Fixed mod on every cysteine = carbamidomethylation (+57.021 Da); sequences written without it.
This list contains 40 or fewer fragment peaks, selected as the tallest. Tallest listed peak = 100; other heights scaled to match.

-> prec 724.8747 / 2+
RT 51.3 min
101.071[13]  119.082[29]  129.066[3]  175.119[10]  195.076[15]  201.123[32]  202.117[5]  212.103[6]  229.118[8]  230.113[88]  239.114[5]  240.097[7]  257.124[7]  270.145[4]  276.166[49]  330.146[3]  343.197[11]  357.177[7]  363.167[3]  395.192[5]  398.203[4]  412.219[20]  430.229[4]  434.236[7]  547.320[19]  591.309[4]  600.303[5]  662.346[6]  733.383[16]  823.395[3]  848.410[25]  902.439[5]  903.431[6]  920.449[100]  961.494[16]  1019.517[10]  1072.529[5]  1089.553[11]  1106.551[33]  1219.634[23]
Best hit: TQISVPTMLSDTR (99%)
PTMs: none
Molecular formula: C60H105N17O22S
Calculated monoisotopic mass: 1447.7341 Da
Mass error: +0.5 ppm
Explained intensity: 67%
Bond coverage: 8 of 12
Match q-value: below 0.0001
Residues whose order the peaks leave open: T1-Q2, T7-M8, L9-D11
Peak identities:
101.071	Imm-Q
175.119	y_1
201.123	internal IS
202.117	a_2
212.103	b_2-H2O
230.113	b_2
276.166	y_2
330.146	internal PTM
343.197	b_3
412.219	b_4-H2O
430.229	b_4
591.309	y_5
823.395	y_7
902.439	y_8-H2O
903.431	y_8-NH3
920.449	y_8
1019.517	y_9
1106.551	y_10
1219.634	y_11

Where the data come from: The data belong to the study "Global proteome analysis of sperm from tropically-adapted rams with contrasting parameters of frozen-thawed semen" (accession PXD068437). The biological source of the sample is Ovis aries. Sample details: strain: hair sheep. Digestion: trypsin. The spectra were recorded on Q Exactive Plus.